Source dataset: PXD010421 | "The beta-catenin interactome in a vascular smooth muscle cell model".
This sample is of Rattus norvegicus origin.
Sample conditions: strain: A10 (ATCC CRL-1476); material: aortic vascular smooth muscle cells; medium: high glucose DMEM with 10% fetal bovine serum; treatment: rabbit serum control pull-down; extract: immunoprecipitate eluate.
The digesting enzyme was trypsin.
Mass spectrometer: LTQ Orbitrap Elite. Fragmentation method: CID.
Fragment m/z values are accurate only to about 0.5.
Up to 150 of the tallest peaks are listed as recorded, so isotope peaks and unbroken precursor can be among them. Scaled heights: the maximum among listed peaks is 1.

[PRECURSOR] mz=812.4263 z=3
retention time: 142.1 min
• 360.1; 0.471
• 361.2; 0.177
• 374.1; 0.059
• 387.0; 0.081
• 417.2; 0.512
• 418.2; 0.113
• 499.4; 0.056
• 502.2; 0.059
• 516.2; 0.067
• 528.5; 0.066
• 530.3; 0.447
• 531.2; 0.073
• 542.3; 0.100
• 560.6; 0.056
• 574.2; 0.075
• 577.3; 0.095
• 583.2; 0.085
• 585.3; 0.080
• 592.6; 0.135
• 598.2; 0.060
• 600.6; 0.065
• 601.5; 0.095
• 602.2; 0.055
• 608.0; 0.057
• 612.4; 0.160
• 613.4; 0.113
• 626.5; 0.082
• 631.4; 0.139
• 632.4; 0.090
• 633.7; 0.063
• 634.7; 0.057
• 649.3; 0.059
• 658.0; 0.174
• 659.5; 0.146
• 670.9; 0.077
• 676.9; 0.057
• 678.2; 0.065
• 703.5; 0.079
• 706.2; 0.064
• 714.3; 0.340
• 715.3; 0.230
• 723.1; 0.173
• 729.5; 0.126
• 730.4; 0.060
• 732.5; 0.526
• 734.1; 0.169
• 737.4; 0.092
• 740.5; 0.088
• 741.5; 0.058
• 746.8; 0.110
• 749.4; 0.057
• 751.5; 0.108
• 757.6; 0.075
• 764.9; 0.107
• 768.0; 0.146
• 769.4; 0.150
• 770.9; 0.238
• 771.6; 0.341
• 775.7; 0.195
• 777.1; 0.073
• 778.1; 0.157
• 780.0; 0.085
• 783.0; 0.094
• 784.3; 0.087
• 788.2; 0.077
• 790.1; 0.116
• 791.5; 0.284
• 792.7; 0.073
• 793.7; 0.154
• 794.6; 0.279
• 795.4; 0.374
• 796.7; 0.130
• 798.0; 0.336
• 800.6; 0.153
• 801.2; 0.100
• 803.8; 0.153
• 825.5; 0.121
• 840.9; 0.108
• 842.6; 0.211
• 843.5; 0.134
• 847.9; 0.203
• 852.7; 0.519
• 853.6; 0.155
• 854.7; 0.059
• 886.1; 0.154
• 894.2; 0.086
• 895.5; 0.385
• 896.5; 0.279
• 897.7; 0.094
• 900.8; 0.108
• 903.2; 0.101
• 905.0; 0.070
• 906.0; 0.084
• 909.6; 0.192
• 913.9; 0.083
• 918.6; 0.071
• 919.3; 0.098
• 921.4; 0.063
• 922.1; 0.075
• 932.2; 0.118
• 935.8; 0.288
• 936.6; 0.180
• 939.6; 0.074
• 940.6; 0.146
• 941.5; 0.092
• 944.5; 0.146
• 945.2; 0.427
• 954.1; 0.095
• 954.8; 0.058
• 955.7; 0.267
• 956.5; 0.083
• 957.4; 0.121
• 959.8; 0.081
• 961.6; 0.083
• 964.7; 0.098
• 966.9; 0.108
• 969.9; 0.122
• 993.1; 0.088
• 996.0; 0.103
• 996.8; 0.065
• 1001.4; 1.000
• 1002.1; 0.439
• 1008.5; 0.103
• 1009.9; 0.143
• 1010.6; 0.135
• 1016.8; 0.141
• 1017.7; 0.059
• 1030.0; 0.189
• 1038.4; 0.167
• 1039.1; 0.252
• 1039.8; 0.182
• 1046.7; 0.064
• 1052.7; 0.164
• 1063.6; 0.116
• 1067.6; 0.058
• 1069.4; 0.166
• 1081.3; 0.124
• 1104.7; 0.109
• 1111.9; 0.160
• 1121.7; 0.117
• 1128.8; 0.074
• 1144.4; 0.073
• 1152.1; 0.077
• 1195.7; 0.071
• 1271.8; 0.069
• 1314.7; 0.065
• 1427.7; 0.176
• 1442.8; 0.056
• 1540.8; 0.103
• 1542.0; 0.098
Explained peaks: 360.1: y3; 417.2: y4; 530.3: y5; 631.4: y6; 732.5: y7; 895.5: y8; 1008.5: y9; 1121.7: y10; 676.9: y12²⁺; 502.2: b4; 601.5: b5; 729.5: b7; 842.6: b8; 955.7: b9; 1314.7: b12; 658.0: b12²⁺; 1427.7: b13; 714.3: b13²⁺; 1540.8: b14; 770.9: b14²⁺; 852.7: b15²⁺; 903.2: b16²⁺; 1001.4: b18-H2O²⁺; 418.2: y4+i; 531.2: y5+i; 730.4: b7+i; 843.5: b8+i; 896.5: y8+i; 956.5: b9+i
Match: (cam)-LSEDVGALIQC(cam)ALLYTTIGGQR [about even]; LSE(cam)DVGALIQC(cam)ALLYTTIGGQR [less likely]; LSED(cam)VGALIQC(cam)ALLYTTIGGQR [less likely]
Positional isomers that this scan does not fully resolve.